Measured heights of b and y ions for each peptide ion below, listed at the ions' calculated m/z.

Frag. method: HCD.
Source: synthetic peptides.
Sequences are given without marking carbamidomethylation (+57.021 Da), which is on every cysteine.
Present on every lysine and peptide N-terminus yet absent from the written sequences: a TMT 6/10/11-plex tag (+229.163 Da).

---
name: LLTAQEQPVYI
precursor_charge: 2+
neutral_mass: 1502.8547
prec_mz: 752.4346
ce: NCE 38
productMz: [132.10,295.17,343.25,394.23,456.34,491.29,557.39,628.42,756.48,885.52,1013.58,1110.64,1209.70]
i: [30,709,360,20,480,150,779,929,999,839,979,40,60]
assignment: ["y1","y2","b1","y3","b2","y4","b3","b4","b5","b6","b7","b8","b9"]

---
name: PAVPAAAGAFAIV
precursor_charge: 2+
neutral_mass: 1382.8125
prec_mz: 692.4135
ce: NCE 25
productMz: [231.17,497.33,577.33,736.46,807.49,864.51,935.55,1082.62,1153.66]
i: [131,105,999,53,105,53,316,53,158]
assignment: ["y2","b3","y6","b6","b7","b8","b9","b10","b11"]

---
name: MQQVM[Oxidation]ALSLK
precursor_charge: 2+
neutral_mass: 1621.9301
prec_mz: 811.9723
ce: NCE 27
productMz: [361.21,376.28,489.27,489.36,576.39,617.33,716.40,760.51,863.43,907.55,934.47,1006.62,1047.55,1247.67,1262.73]
i: [769,999,500,390,679,519,699,350,160,270,120,120,210,80,140]
assignment: ["b1","y1","b2","y2","y3","b3","b4","y5","b5","y6","b6","y7","b7","b9","y9"]

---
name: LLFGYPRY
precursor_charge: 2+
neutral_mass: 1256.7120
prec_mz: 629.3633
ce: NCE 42
productMz: [182.08,338.18,343.25,435.24,456.34,538.83,598.30,603.41,655.32,660.43,802.39,823.49,915.47]
i: [30,20,779,240,549,70,50,320,100,999,200,280,240]
assignment: ["y1","y2","b1","y3","b2","b7^2+","y4","b3","y5","b4","y6","b5","y7"]

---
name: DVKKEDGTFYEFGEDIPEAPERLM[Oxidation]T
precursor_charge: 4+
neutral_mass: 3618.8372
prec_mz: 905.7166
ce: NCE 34
productMz: [345.20,381.69,386.93,401.27,429.95,444.27,468.29,520.98,530.26,536.29,570.00,579.89,624.36,644.42,665.33,667.37,701.93,716.39,730.44,735.40,762.38,778.41,780.96,801.52,816.76,833.42,854.50,936.03,940.45,962.46,1000.55,1059.51,1074.09,1102.60,1167.12,1167.60,1172.60,1224.63,1281.17,1402.85]
i: [100,60,10,10,10,20,340,20,280,30,120,50,240,110,30,729,939,210,30,190,430,150,120,20,999,330,260,210,20,170,549,739,100,90,90,80,20,779,50,50]
assignment: ["b1","y6^2+","b4^3+","b3^2+","b5^3+","b2","b6^3+","b8^3+","y9^2+","y4","b9^3+","b4^2+","b10^3+","b5^2+","y5","b11^3+","b6^2+","b12^3+","b7^2+","b13^3+","y6","b14^3+","b8^2+","b3","b15^3+","y7","b9^2+","b10^2+","y22^3+","y8","b11^2+","y9","b12^2+","b13^2+","b14^2+","b24^3+","y10","b15^2+","b16^2+","b6"]

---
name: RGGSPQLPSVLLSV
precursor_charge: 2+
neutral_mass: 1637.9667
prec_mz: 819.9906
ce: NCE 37
productMz: [118.09,205.12,318.20,386.27,463.27,500.31,511.80,555.32,587.35,604.85,661.39,714.44,717.94,761.45,812.46,925.54,1109.63,1208.69,1321.78]
i: [20,190,30,30,490,10,190,999,60,979,779,20,150,50,150,280,60,80,60]
assignment: ["y1","y2","y3","b1","b7^2+","b3","b8^2+","b9^2+","b4","b10^2+","b11^2+","y7","b12^2+","b13^2+","b6","b7","b9","b10","b11"]